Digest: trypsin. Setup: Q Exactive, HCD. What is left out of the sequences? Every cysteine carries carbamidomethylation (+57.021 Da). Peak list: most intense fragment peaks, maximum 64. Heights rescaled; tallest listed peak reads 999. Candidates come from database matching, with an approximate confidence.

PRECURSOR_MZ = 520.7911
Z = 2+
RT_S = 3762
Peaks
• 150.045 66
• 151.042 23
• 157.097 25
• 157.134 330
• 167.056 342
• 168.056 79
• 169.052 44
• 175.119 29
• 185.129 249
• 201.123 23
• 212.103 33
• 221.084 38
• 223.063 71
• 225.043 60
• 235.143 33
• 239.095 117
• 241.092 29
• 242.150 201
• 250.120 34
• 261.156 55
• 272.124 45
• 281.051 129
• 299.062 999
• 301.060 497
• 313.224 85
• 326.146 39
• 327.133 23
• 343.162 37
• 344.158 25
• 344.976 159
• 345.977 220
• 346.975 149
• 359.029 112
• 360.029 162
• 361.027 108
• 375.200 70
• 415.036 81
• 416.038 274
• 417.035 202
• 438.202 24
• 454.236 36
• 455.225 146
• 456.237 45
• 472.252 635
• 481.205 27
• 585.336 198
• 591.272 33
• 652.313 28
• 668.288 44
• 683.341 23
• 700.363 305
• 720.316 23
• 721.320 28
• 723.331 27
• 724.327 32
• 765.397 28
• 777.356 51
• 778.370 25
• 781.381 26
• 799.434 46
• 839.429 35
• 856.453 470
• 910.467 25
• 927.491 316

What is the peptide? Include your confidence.
IAGVDLPNNK
Posterior probability: 99%

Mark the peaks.
157.134 a2 | 185.129 b2 | 242.150 b3 | 261.156 y2 | 272.124 int GVD | 326.146 int PNN | 343.162 int AGVD | 375.200 y3 | 455.225 y4-NH3 | 472.252 y4 | 585.336 y5 | 683.341 y6-NH3 | 700.363 y6 | 799.434 y7 | 839.429 y8-NH3 | 856.453 y8 | 910.467 y9-NH3 | 927.491 y9

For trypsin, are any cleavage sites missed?
There are none.